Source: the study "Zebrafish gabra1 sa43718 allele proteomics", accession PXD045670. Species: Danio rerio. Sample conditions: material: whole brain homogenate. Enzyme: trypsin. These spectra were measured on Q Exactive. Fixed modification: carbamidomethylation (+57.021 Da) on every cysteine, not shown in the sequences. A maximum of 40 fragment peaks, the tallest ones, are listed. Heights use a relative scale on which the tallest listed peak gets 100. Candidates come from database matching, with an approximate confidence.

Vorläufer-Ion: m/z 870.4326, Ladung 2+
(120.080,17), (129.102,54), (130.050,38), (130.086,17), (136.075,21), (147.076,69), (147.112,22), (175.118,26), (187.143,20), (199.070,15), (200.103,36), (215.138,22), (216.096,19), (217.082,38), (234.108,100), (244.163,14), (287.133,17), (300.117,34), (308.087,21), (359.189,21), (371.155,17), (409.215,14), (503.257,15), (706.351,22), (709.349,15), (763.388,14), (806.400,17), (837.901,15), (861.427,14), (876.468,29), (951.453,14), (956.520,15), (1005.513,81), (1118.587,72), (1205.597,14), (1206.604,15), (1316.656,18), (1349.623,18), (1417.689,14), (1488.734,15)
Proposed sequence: AQLQQHGLEISETASQ (very strong, 99%)
Modified residues: none; Molecular formula: C72H118N22O28; Mass error: +1.2 ppm; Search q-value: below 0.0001; Source protein: Upstream stimulatory factor 2 (usf2, Q1L959); Residues: 313-328; Measured neutral mass: 1738.851 Da
Matched peaks:
ion	m/z
y1-NH3	130.050
y1	147.076
b2	200.103
y2-H2O	216.096
y2-NH3	217.082
y2	234.108
y3-H2O	287.133
b9(2+)	503.257
b6	706.351
b13-H2O(2+)	709.349
b7	763.388
p-H2O(2+)	861.427
b8	876.468
b9	1005.513
b10	1118.587
b12-H2O	1316.656
b13-H2O	1417.689
b14-H2O	1488.734